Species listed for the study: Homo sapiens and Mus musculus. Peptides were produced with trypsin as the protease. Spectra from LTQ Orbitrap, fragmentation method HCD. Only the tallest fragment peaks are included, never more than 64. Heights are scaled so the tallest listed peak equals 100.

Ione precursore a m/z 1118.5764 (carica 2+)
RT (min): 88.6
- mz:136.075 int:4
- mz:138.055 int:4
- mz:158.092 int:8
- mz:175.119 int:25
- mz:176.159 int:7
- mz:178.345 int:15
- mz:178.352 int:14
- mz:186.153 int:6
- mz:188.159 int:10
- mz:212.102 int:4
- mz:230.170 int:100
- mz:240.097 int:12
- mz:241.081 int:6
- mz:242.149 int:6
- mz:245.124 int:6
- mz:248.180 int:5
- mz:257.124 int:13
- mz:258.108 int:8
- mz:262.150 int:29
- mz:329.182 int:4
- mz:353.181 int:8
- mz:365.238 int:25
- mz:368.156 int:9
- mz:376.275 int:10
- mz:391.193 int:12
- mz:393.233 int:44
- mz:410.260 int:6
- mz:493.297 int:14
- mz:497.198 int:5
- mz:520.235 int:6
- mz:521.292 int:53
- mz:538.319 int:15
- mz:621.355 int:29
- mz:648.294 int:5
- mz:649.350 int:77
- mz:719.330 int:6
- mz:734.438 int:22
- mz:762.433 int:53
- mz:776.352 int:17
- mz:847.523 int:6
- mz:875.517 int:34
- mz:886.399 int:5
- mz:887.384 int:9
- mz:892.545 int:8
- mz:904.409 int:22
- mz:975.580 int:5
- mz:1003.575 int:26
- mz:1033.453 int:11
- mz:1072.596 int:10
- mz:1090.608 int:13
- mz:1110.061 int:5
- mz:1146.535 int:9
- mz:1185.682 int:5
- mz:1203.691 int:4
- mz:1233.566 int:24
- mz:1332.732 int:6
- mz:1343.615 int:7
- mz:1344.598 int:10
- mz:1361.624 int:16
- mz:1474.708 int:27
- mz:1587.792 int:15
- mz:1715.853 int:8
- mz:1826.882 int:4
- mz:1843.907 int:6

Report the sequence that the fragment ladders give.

Given a precursor m/z of 1118.5764 and a charge of 2+, the neutral mass equals 2235.138 Da.

For the y series, read from the C-terminus and start from water plus a proton (19.018):
y1 175.119: +156.101 = R
y2 262.150: +87.031 = S
y3 391.193: +129.043 = E
y4 520.235: +129.042 = E
y5 648.294: +128.059 = Q
y6 719.330: +71.036 = A
y7 776.352: +57.022 = G
y8 904.409: +128.057 = Q
y9 1033.453: +129.044 = E
y10 1146.535: +113.082 = L/I
y11 1233.566: +87.031 = S
y12 1361.624: +128.058 = Q
y13 1474.708: +113.084 = L/I
y14 1587.792: +113.084 = L/I
y15 1715.853: +128.061 = Q
y16 1843.907: +128.054 = Q
Intact peptide (MH+) less the final y ion: 392.24 = Y with the terminal +229.16

b series from the N-terminal end, starting value H+ (1.007):
b1 393.233: +392.226 = Y with the terminal +229.16
b2 521.292: +128.059 = Q
b3 649.350: +128.058 = Q
b4 762.433: +113.083 = L/I
b5 875.517: +113.084 = L/I
b6 1003.575: +128.058 = Q
b7 1090.608: +87.033 = S
b8 1203.691: +113.083 = L/I
b9 1332.732: +129.041 = E

The match is the peptide (tmt)-YQQLLQSLEQGAQEESR. Its calculated mass is 2235.133 Da. These steps cannot tell L from I.

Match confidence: confident
Explained peaks: 175.119 y1, 262.150 y2, 391.193 y3, 520.235 y4, 648.294 y5, 719.330 y6, 776.352 y7, 904.409 y8, 1033.453 y9, 1146.535 y10, 1233.566 y11, 1361.624 y12, 1474.708 y13, 1587.792 y14, 1715.853 y15, 1843.907 y16, 393.233 b1, 521.292 b2, 649.350 b3, 762.433 b4, 875.517 b5, 1003.575 b6, 1090.608 b7, 1203.691 b8, 1332.732 b9, 158.092 y1-NH3, 245.124 y2-NH3, 886.399 y8-H2O, 887.384 y8-NH3, 1343.615 y12-H2O, 1344.598 y12-NH3, 1826.882 y16-NH3, 1072.596 b7-H2O, 1185.682 b8-H2O, 365.238 a1, 493.297 a2, 621.355 a3, 734.438 a4, 847.523 a5, 975.580 a6, 1110.061 parent-NH3^2+, 240.097 EQ-H2O internal, 242.149 QL internal, 257.124 QQ internal, 258.108 EQ internal, 329.182 LQS internal, 136.075 Y immonium, 230.170 whole tag